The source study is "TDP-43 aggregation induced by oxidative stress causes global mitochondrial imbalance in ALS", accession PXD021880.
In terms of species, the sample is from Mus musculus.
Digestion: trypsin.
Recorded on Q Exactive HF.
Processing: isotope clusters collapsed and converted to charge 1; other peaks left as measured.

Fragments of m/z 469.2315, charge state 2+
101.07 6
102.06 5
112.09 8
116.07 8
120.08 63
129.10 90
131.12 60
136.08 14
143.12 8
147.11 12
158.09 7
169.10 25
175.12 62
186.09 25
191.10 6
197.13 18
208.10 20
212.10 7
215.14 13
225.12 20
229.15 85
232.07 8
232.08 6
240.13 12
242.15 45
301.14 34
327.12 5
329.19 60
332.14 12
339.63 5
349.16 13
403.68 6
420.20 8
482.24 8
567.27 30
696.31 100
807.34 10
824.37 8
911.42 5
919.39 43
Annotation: [(101.07, "imm Q"), (102.06, "imm E"), (112.09, "imm R-NH3"), (120.08, "imm F"), (158.09, "y1-NH3"), (175.12, "y1"), (225.12, "b2-NH3"), (242.15, "b2"), (332.14, "y2-NH3"), (349.16, "y2"), (403.68, "y6-H2O²⁺"), (420.20, "y3"), (567.27, "y4"), (696.31, "y5"), (807.34, "y6-NH3"), (824.37, "y6")]
Proposed peptides:
* LQEFAC[Propionamide]R [good]
Modifications: propionamide on C6; Molecular formula: C40H64N12O12S; Theoretical neutral mass: 936.4487 Da; Precursor mass error: -0.3 ppm; Share of listed intensity explained: 41%; Bond coverage: 6 of 6; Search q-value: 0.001; Species: Mus musculus